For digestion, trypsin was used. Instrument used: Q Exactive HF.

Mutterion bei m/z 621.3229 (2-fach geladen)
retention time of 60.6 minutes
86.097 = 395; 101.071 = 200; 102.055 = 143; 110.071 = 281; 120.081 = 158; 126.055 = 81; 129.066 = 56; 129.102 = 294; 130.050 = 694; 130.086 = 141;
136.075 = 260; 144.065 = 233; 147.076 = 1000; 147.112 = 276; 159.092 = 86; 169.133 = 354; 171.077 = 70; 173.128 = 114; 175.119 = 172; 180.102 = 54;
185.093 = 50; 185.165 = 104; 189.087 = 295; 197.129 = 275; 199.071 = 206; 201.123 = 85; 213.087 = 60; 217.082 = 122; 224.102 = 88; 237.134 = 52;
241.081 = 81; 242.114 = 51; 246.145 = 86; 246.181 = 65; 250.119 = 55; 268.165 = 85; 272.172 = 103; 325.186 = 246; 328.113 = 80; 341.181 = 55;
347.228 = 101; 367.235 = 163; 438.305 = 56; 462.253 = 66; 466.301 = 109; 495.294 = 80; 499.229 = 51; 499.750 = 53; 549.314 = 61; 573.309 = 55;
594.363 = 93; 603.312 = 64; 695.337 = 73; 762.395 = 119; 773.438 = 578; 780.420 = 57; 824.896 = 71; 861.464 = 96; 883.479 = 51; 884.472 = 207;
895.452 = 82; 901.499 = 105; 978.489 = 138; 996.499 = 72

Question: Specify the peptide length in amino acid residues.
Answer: 12 residues long.

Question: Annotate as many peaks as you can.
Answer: y(1) +Q = 147.08 | y(2) +V = 246.15 | b(2) +VP = 197.13 | b(4) +VA = 367.24 | b(5) +V = 466.30 | b(6) +Q = 594.36 | b(8) +GE = 780.42 | b(9) +D = 895.45 | b(10) +T = 996.50 | y(1)-H2O = 129.07 | y(1)-NH3 = 130.05 | b(10)-H2O = 978.49 | a(2) = 169.13 | a(5) = 438.31 | int(PVA) = 268.17 | int(PVAVQ) = 495.29 | imm Q = 101.07 | imm E = 102.06

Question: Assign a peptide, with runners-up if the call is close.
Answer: VPVAVQGEDTVQ - 99%

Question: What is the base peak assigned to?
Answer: m/z 147.076: y(1), the last residue (Q), charge 1+.

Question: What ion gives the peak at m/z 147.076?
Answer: The ion y(1) gives the peak at m/z 147.076; it corresponds to the last residue (Q), charge 1+.